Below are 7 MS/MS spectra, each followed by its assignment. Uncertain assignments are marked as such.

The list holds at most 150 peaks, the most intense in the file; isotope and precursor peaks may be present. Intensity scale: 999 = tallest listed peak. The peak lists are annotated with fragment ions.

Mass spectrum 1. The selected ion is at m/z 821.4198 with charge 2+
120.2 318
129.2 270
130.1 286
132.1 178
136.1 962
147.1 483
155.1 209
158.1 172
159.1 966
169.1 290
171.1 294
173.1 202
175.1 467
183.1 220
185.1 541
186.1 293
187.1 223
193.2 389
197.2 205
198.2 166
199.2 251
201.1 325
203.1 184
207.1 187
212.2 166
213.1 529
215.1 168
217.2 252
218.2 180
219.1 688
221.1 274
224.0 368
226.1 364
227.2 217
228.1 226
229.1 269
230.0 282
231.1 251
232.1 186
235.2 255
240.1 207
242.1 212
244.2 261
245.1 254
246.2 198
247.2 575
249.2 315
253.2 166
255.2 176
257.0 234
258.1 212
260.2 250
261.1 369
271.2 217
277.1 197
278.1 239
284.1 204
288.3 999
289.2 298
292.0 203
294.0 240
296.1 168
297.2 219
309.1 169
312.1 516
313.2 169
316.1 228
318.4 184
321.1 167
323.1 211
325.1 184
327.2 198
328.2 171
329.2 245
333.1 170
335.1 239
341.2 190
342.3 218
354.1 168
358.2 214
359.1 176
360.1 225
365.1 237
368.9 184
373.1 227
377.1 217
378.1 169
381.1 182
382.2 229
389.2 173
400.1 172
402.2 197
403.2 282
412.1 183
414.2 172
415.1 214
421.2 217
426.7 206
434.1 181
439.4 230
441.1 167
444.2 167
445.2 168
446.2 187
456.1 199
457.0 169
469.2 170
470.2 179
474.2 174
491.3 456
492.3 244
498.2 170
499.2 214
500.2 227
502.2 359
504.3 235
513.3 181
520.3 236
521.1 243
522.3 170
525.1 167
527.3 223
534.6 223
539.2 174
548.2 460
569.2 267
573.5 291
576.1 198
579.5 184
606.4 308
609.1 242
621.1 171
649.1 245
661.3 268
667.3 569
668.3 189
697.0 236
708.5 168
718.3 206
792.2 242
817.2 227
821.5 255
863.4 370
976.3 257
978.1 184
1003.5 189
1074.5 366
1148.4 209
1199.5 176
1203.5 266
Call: unassigned

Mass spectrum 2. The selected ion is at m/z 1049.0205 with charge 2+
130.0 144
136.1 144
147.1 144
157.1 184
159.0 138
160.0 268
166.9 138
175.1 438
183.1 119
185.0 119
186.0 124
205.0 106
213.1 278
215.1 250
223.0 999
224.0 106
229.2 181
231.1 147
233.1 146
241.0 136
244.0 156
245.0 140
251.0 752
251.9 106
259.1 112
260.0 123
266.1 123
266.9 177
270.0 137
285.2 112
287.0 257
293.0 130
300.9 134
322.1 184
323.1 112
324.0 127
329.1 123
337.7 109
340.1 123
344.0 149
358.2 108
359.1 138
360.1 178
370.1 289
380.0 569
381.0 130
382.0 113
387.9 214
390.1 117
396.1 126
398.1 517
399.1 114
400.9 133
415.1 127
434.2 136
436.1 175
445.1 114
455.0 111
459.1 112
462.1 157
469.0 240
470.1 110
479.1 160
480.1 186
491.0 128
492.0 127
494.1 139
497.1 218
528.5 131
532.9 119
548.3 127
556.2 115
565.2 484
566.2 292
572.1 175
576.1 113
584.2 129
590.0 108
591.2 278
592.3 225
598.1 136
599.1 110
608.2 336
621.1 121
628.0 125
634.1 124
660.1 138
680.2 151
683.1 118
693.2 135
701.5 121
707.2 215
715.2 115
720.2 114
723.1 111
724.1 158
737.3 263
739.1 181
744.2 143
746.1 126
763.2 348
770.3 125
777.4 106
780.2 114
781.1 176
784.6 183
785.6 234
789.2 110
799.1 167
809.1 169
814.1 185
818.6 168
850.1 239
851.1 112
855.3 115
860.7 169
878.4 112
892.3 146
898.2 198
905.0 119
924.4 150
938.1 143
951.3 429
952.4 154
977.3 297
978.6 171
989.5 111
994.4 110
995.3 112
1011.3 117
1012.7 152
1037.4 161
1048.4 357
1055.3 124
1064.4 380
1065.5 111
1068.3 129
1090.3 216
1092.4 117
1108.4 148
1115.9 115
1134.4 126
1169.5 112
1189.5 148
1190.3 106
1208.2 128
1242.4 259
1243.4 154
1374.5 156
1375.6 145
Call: unassigned

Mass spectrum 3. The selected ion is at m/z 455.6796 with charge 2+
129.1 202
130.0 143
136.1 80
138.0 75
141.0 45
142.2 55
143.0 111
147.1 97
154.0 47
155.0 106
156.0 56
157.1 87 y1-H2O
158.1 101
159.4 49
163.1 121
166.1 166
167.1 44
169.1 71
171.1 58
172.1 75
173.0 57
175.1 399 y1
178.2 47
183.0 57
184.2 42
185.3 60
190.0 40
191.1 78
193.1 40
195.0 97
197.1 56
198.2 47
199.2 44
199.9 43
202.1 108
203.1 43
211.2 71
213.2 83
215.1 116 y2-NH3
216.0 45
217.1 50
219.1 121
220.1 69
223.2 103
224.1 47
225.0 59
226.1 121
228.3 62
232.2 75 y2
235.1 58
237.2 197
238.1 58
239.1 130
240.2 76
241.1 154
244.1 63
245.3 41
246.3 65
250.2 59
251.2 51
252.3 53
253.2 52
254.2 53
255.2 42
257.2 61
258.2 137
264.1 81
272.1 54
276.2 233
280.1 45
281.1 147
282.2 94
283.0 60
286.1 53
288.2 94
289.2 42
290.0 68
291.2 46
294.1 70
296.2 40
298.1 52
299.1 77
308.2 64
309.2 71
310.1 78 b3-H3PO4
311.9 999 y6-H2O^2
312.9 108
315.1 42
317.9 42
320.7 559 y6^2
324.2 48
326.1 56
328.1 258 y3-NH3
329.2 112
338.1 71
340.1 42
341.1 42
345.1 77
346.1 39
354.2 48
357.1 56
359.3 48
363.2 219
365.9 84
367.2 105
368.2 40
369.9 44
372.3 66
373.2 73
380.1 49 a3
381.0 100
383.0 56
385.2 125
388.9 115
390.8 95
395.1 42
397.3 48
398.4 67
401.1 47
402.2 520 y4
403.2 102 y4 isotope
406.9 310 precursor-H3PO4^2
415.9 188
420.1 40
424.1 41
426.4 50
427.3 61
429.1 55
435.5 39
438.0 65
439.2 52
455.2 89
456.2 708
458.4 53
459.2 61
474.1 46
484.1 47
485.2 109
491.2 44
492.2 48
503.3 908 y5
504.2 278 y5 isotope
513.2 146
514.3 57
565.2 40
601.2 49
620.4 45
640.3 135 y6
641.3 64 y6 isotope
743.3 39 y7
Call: S(ph)CHTGIGR
Confidence in the match: 0.65
Alternative assignments: S(ph)CHTGLGR (0.35)
Mass alone cannot separate the I and L versions.

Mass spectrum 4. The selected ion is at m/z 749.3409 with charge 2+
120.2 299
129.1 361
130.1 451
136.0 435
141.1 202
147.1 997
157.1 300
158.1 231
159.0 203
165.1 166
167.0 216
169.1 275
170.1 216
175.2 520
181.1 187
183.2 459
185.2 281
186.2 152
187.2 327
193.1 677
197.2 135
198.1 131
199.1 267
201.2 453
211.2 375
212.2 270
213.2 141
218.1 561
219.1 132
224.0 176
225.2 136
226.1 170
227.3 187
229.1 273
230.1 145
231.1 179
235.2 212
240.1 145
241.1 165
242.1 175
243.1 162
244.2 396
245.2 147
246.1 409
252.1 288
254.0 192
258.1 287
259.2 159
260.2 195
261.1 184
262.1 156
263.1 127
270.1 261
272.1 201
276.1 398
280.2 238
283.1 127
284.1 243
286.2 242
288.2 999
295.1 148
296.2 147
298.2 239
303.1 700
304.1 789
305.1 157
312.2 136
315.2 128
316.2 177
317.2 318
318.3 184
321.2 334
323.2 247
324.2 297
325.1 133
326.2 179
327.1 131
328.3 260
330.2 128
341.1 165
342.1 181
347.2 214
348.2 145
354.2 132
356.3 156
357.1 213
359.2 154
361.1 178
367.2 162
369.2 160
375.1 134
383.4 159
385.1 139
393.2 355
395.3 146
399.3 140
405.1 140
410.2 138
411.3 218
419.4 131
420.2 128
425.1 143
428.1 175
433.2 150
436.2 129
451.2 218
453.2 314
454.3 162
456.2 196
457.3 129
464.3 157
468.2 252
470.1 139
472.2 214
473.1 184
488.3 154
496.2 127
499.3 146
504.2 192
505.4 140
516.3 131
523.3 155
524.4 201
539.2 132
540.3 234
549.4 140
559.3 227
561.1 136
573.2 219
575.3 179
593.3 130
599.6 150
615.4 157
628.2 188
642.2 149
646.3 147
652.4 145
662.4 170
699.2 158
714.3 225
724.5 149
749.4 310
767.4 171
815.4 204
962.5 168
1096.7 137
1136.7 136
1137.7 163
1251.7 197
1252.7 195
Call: unassigned

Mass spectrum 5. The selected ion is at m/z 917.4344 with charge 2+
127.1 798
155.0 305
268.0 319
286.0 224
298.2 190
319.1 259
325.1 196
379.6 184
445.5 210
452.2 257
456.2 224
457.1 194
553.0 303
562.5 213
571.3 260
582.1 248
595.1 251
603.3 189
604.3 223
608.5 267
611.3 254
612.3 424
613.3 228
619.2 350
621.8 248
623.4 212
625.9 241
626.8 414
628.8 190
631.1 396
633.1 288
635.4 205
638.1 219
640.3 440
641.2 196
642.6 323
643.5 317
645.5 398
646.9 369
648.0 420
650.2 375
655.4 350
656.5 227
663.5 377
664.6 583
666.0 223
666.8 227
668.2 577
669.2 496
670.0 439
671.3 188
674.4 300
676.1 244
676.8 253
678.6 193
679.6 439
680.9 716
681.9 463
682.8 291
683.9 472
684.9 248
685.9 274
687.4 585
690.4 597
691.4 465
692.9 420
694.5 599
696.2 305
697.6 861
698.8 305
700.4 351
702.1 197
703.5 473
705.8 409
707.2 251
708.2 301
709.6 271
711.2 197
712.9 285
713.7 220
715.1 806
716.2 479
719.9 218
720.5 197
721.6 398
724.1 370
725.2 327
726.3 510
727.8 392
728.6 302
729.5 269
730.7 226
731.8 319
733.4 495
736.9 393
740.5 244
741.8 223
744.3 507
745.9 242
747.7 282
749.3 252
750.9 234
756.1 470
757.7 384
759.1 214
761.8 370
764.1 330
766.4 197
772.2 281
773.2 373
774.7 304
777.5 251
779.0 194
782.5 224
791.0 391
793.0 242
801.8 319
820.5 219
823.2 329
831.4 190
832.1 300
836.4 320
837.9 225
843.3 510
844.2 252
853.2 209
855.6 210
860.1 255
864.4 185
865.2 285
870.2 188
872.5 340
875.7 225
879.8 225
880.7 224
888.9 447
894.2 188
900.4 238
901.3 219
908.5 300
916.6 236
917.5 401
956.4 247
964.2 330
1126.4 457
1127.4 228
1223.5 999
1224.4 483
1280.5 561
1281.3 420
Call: no peptide assigned

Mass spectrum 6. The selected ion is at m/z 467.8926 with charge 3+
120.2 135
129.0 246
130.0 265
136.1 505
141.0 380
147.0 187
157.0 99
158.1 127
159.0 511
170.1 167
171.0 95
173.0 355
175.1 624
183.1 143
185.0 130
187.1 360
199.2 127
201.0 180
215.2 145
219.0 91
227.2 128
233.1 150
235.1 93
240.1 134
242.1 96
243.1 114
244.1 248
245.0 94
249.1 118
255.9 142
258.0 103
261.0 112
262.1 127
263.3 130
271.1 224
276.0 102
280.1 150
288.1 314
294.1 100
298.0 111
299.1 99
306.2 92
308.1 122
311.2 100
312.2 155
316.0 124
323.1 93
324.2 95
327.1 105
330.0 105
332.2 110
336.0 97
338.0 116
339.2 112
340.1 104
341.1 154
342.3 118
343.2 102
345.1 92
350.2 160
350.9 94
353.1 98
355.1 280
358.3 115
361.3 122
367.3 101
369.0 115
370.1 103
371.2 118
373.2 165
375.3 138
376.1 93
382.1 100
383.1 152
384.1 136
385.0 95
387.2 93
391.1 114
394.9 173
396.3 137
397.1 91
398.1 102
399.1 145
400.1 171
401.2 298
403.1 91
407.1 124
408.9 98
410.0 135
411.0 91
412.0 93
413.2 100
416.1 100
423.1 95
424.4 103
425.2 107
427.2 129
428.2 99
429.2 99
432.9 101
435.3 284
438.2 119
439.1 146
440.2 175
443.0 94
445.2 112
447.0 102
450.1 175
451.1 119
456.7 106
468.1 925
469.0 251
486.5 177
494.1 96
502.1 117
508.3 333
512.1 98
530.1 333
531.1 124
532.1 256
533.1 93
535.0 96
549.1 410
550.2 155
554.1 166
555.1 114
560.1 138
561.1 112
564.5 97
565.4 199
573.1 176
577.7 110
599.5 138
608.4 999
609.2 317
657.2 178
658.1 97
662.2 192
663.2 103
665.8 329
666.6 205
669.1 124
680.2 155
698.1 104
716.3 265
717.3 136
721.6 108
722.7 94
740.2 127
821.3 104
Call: none found

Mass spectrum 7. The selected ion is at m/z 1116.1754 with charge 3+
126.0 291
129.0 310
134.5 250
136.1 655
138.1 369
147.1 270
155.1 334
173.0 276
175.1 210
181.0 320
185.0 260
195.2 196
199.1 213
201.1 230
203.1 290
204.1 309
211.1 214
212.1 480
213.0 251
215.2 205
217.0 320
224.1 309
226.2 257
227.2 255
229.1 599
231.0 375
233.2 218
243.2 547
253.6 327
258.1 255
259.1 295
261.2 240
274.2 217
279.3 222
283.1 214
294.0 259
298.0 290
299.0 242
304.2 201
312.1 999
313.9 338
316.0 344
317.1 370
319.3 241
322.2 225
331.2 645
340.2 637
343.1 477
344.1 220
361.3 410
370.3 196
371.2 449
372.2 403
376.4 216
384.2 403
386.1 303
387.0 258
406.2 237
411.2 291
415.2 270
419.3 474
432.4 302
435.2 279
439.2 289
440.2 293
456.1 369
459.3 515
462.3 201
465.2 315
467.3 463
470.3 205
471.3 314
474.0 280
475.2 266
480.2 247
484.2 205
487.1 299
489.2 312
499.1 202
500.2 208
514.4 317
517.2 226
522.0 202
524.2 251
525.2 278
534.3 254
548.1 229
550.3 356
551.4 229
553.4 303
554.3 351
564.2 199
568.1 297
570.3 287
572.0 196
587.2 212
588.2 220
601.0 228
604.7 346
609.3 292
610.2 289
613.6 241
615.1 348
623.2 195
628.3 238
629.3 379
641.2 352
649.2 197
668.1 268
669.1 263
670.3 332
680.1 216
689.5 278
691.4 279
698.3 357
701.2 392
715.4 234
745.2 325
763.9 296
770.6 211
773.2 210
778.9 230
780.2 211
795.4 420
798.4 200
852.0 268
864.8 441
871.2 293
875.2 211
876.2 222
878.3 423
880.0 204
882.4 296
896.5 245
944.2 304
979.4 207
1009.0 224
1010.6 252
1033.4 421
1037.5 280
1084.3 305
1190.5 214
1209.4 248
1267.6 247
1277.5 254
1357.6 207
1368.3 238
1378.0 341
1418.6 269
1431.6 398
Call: no confident match

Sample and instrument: The analysed material came from Mus musculus. The data come from Orbitrap Fusion Lumos. Expect fragment mass errors of up to 0.5 m/z.